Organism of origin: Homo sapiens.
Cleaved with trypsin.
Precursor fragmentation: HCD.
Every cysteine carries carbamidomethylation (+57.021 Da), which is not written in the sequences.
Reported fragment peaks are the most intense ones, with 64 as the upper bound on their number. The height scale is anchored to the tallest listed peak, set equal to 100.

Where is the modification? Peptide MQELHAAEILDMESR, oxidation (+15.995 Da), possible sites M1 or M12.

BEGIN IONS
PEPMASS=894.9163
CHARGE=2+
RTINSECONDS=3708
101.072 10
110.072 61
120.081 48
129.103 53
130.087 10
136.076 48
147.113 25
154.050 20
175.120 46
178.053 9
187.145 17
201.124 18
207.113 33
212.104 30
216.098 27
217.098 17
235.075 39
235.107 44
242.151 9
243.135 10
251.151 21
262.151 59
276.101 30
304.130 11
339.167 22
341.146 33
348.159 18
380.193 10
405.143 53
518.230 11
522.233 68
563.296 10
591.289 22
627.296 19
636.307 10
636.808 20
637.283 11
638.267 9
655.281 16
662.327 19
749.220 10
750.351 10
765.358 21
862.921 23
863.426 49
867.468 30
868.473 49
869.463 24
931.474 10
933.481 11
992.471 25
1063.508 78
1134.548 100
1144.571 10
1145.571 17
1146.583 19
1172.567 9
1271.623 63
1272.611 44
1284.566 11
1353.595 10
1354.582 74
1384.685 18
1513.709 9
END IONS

Ion(s) y4+ at 522.233, y9+ at 1063.508 and y10+ at 1134.548: match for M1, no match for M12. M1 is the modified position, so the peptide reads M(+15.99)QELHAAEILDMESR.

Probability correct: 0.99
What each peak is: immonium Q 101.072, immonium H 110.072, y1+ 175.120, b2-CH4SO+ 212.104, internal-EL 243.135, internal-LH 251.151, y2+ 262.151, b2+ 276.101, b3-CH4SO+ 341.146, internal-ELH 380.193, b3+ 405.143, b4+ 518.230, y4+ 522.233, b5-CH4SO+ 591.289, y11-H2O++ 627.296, y11++ 636.307, b5-H2O+ 637.283, b5-NH3+ 638.267, b5+ 655.281, b6-CH4SO+ 662.327, y6+ 750.351, parent-CH4SO++ 862.921, y7+ 863.426, y8+ 992.471, y9+ 1063.508, y10+ 1134.548, y11+ 1271.623, y12+ 1384.685, y13+ 1513.709